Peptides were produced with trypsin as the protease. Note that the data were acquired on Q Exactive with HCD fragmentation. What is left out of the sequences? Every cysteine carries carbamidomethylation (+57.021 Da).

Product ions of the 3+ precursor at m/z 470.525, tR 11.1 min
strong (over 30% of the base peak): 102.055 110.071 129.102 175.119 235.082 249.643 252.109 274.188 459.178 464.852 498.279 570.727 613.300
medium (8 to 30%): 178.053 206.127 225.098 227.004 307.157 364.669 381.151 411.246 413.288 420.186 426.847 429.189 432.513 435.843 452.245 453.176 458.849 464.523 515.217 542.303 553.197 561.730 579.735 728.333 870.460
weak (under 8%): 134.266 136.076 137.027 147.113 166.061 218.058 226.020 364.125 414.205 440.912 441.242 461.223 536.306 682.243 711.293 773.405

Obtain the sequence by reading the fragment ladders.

The neutral mass calculated from the precursor m/z 470.525 and charge 3+ is 1408.553 Da.

y series read C-terminus first; origin at water plus a proton (19.018):
y1 175.119: +156.101 = R
y2 274.188: +99.069 = V
y3 411.246: +137.058 = H
y4 498.279: +87.033 = S
y5 613.300: +115.021 = D
y6 728.333: +115.033 = D
From the last y ion up to MH+: 681.23 = an unassigned stretch

b ladder as read from the N-terminus, with a proton (1.007) as the base:
b2 252.109: +251.102 = a gap (could be H + N, in either order)
b3 381.151: +129.042 = E
b5 553.197: +172.046 = a gap (could be D + G, in either order)
b6 682.243: +129.046 = E

These singly charged ions give only part of the sequence: [251.102 Da]E[172.046 Da]EDDSHVR.

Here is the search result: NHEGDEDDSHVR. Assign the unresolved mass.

The gap of 251.102 is NH, calculated 251.102.
The gap of 172.046 is GD, calculated 172.048.
The peptide's calculated mass is 1408.560 Da.

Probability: 90%
Assignments:
- 175.119: y1
- 274.188: y2
- 411.246: y3
- 206.127: y3 2+
- 498.279: y4
- 249.643: y4 2+
- 613.300: y5
- 307.157: y5 2+
- 728.333: y6
- 364.669: y6 2+
- 429.189: y7 2+
- 515.217: y9 2+
- 579.735: y10 2+
- 432.513: y11 3+
- 252.109: b2
- 381.151: b3
- 553.197: b5
- 682.243: b6
- 420.186: y7-H2O 2+
- 570.727: y10-H2O 2+
- 235.082: b2-NH3
- 364.125: b3-NH3
- 464.523: prec-H2O 3+
- 464.852: prec-NH3 3+
- 225.098: internal SH
- 102.055: imm. E
- 110.071: imm. H